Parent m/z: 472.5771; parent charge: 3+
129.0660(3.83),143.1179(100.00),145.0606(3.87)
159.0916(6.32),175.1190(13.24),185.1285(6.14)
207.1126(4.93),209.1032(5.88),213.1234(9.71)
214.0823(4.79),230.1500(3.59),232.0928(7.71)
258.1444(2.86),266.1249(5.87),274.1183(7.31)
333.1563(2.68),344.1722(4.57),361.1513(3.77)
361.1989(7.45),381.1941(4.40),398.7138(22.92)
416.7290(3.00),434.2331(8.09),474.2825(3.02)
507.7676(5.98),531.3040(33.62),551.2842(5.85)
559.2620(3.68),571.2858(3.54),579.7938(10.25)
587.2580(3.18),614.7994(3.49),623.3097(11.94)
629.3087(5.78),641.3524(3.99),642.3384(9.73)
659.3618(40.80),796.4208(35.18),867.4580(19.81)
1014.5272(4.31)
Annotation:
* 175.1190 = y(1) +R
* 361.1989 = y(2) +W
* 474.2825 = y(3) +L
* 531.3040 = y(4) +G
* 659.3618 = y(5) +Q
* 796.4208 = y(6) +H
* 398.7138 = y(6) 2+
* 867.4580 = y(7) +A
* 434.2331 = y(7) 2+
* 1014.5272 = y(8) +F
* 507.7676 = y(8) 2+
* 551.2842 = y(9) 2+ +S
* 579.7938 = y(10) 2+ +G
* 623.3097 = y(11) 2+ +S
* 258.1444 = b(2) +(+57.02)-LS
* 344.1722 = y(2)-NH3
* 642.3384 = y(5)-NH3
* 571.2858 = y(10)-NH3 2+
* 614.7994 = y(11)-NH3 2+
* 143.1179 = a(1)
* 230.1500 = a(2)
* 145.0606 = int SG
* 209.1032 = int AH
* 214.0823 = int SGS-H2O
* 232.0928 = int SGS
* 266.1249 = int HQ
* 159.0916 = imm. W
Sequence: (+57.02)-LSGSFAHQGLWR
Match probability: 85%
Alternatives: something else (15%)
Chemical formula: C64H94N20O17; Calculated monoisotopic mass: 1414.7106 Da; Explained intensity: 86%; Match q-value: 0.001; Source protein: Lens fiber membrane intrinsic protein (LIM2, P55344); Protein's organism: Homo sapiens; Order not shown by the fragments: none

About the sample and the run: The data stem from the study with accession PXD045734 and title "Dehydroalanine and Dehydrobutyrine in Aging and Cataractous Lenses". Material from Homo sapiens was analysed. Sample details: material: lens fiber cells; extract: urea-insoluble fraction. Enzyme: trypsin. The peptide ions were fragmented by HCD; the mass spectrometer was Q Exactive.